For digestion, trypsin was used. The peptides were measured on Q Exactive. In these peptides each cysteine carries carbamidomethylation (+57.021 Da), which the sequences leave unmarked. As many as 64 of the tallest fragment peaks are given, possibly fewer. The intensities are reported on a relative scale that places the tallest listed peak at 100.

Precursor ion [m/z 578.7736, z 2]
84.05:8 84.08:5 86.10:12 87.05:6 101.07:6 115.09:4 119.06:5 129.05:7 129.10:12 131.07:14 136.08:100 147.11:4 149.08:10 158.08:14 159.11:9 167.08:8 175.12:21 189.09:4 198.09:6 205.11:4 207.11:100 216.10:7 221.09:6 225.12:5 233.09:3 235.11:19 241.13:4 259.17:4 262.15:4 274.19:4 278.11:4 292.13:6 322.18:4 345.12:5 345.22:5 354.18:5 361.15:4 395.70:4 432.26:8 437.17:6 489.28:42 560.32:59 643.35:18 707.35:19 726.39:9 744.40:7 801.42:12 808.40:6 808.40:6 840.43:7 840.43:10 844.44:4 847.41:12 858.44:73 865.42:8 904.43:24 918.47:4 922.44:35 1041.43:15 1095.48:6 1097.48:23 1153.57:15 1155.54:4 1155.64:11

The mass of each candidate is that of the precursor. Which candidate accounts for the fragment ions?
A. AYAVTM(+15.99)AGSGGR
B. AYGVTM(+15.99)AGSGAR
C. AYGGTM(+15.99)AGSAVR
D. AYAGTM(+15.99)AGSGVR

Option C, AYGGTM(+15.99)AGSAVR. How many b and y ions does each candidate match? 3 for A, 5 for B, 13 for C and 4 for D.

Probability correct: 0.99
Assignments: 136.08 -> imm(Y), 175.12 -> y1, 198.09 -> int(GGT-H2O), 207.11 -> a2, 216.10 -> int(GGT), 235.11 -> b2, 274.19 -> y2, 278.11 -> int(YGG), 292.13 -> b3, 322.18 -> y7-CH4SO++, 345.22 -> y3, 354.18 -> y7++, 395.70 -> y8-H2O++, 432.26 -> y4, 489.28 -> y5, 560.32 -> y6, 643.35 -> y7-CH4SO, 707.35 -> y7, 744.40 -> y8-CH4SO, 801.42 -> y9-CH4SO, 808.40 -> y8, 847.41 -> y9-H2O, 858.44 -> y10-CH4SO, 865.42 -> y9, 904.43 -> y10-H2O, 922.44 -> y10